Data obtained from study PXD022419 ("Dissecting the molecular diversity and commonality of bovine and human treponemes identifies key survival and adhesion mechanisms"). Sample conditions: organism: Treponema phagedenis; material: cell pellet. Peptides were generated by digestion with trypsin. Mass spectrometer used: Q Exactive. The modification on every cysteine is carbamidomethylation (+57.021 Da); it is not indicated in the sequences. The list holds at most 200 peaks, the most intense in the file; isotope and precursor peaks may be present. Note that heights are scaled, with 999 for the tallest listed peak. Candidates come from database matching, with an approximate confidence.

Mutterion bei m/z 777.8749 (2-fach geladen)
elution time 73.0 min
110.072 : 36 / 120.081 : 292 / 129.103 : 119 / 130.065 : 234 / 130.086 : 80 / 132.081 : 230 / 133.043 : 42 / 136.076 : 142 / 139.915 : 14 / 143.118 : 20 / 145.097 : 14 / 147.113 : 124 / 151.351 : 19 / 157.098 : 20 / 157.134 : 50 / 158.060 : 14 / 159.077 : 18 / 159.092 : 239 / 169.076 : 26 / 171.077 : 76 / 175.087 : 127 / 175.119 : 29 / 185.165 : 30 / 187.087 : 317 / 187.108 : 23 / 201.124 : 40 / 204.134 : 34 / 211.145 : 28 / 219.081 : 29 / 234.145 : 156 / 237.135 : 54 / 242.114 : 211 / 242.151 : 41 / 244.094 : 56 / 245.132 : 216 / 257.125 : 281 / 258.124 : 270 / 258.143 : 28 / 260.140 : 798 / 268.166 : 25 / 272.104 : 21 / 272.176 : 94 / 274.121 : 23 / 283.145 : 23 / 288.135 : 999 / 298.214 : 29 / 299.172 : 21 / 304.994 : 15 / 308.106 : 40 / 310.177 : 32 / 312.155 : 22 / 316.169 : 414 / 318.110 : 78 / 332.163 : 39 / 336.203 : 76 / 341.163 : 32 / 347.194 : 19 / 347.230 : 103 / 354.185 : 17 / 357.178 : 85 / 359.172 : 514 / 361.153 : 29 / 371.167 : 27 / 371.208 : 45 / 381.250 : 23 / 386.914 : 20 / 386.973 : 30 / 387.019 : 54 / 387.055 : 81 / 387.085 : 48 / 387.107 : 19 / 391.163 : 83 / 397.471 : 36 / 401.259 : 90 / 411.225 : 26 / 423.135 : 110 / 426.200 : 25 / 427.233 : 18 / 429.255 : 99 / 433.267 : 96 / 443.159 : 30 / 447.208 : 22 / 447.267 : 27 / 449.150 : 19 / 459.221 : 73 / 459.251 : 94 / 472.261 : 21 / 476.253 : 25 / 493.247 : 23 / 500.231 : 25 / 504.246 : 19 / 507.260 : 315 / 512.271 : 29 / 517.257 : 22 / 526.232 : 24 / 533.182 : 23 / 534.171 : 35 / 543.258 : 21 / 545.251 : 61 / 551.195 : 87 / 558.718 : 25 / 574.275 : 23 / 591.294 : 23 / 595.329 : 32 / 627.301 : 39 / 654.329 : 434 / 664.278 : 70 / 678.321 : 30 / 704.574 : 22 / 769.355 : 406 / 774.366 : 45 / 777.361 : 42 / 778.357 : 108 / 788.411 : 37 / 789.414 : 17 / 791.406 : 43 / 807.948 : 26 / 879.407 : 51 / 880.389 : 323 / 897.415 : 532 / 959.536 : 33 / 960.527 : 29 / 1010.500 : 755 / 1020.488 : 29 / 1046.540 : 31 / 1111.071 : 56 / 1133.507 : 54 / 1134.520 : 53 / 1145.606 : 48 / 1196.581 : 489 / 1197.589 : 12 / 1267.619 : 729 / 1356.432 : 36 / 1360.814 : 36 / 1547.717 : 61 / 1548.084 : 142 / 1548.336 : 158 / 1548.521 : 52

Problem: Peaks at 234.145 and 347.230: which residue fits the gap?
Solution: Gap 113.085: leucine or isoleucine (L/I), residue mass 113.084.

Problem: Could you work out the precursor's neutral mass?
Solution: 1553.735 Da = 2 × (m/z − 1.00728).

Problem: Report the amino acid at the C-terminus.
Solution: Lysine, K.

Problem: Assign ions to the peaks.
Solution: 147.113: y1, 234.145: y2, 347.230: y3, 507.260: y4, 654.329: y5, 769.355: y6, 897.415: y7, 1010.500: y8, 1196.581: y9, 1267.619: y10, 288.135: b2, 359.172: b3, 545.251: b4, 129.103: y1-H2O, 130.086: y1-NH3, 879.407: y7-H2O, 880.389: y7-NH3, 341.163: b3-H2O, 260.140: a2, 517.257: a4, 201.124: internal-IS, 242.151: internal-IQ, 244.094: internal-QD, 258.124: internal-WA, 274.121: internal-CI, 308.106: internal-FC, 357.178: internal-IQD, 361.153: internal-CIS, 371.208: internal-AWI, 391.163: internal-QDF, 423.135: internal-DFC, 504.246: internal-IQDF, 543.258: internal-WIQD, 551.195: internal-QDFC, 120.081: imm. F, 133.043: imm. C(cam), 159.092: imm. W, 1197.589: y9 isotope

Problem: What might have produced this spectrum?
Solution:
- TWAWIQDFCISK | 99%

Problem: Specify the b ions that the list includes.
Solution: b2, b3 and b4.

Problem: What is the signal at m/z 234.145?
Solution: Ion: y2. m/z: 234.145. Corresponds to the last 2 residues (SK), charge 1+.

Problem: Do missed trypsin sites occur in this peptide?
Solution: The peptide contains none.